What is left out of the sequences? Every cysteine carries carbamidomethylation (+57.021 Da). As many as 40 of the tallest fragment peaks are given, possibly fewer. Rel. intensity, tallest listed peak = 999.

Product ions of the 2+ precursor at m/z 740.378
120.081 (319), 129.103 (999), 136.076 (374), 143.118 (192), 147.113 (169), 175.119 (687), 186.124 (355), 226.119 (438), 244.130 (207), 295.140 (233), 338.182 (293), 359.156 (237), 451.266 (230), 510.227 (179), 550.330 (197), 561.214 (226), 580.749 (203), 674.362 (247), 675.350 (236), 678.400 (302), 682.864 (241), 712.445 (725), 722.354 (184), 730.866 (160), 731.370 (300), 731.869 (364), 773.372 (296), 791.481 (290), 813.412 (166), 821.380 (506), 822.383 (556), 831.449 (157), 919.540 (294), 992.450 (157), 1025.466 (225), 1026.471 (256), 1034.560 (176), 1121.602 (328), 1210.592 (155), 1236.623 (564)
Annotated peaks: y1 +R (175.119); y2 +Y (338.182); y3 +I (451.266); y4 +V (550.330); y5 +Q (678.400); y6 +L (791.481); y7 +Q (919.540); y8 +D (1034.560); y9 +S (1121.602); y10 +D (1236.623); y11(2+) +K (682.864); b2 +DK (244.130); b3 +D (359.156); b5 +SD (561.214); y11-NH3(2+) (674.362); b2-H2O (226.119); p-H2O(2+) (731.370); p-NH3(2+) (731.869); imm(Y) (136.076)
ID: DKDSDQLQVIYR
Estimated probability: 99%
Next best: none
Formula: C63H102N18O23; Share of listed intensity explained: 48%; Cleavages seen: 11 of 11; Observed mass: 1478.741 Da; Order taken from the database: none

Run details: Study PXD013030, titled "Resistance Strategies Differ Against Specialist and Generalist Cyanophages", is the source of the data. Conditions of this sample: organism: Synechococcus; treatment: cyanophage infection. The digesting enzyme was trypsin. Spectra were recorded on Q Exactive using HCD fragmentation.